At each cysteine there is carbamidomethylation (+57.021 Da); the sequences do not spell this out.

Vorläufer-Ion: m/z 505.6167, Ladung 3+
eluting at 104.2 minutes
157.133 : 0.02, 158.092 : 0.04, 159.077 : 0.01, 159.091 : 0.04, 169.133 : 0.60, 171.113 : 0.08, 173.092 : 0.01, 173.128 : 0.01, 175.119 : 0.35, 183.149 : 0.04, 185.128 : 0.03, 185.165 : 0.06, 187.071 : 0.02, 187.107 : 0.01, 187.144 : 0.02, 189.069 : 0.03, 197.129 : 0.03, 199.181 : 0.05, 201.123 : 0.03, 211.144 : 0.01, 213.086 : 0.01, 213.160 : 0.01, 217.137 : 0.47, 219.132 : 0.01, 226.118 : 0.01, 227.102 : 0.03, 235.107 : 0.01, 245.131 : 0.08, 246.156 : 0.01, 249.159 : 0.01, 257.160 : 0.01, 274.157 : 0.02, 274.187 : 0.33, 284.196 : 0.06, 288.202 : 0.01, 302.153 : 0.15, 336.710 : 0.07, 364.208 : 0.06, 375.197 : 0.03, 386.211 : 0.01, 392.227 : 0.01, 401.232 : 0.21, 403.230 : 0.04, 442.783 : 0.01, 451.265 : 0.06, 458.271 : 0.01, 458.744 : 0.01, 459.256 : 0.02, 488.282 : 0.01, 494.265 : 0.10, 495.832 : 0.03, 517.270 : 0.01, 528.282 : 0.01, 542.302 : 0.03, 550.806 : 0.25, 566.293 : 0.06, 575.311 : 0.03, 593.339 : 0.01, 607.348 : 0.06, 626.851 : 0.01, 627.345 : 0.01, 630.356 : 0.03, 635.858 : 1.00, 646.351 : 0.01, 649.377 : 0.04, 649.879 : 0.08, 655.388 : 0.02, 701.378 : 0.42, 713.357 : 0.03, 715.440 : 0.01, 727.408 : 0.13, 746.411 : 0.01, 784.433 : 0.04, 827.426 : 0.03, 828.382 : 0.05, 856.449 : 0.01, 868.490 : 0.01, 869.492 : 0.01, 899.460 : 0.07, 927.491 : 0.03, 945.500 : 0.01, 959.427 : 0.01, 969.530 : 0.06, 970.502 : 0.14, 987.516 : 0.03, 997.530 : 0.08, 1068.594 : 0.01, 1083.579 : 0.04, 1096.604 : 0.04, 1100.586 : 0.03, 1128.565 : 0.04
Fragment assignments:
175.119 → y1
274.187 → y2
403.230 → y3
336.710 → y5 2+
401.232 → y6 2+
458.744 → y7 2+
987.516 → y8
494.265 → y8 2+
550.806 → y9 2+
607.348 → y10 2+
635.858 → y11 2+
701.378 → y12 2+
245.131 → b2
302.153 → b3
158.092 → y1-NH3
257.160 → y2-NH3
542.302 → y4-NH3
655.388 → y5-NH3
784.433 → y6-NH3
392.227 → y6-H2O 2+
899.460 → y7-NH3
970.502 → y8-NH3
1083.579 → y9-NH3
626.851 → y11-H2O 2+
627.345 → y11-NH3 2+
217.137 → a2
274.157 → a3
157.133 → internal IA-CO
159.077 → internal AD-CO
171.113 → internal GI
185.128 → internal IA
187.071 → internal AD
189.069 → internal MG
284.196 → internal GII
Ranking:
  IMGIIADELREVR [0.99]
Formula: C65H115N19O20S
Theoretical neutral mass: 1513.8286 Da
Precursor error: -0.2 ppm
Backbone bonds with an ion: 11 of 12
Measured neutral mass: 1513.828 Da
Order not fixed by the main ion series: L9-R10
Probably co-isolated: MKDAIMDFDYLR (3+), giving y2 288.202, y3 451.265, y4 566.293, y5 713.357, y6 828.382, y7 959.427

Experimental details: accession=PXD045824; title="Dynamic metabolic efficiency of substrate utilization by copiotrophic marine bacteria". Species listed for the study: Alteromonas macleodii and Ruegeria pomeroyi DSS-3. The sample: strain: DSS-3; material: cells; medium: acetate. The proteins underwent trypsin digestion. Run on Orbitrap Fusion.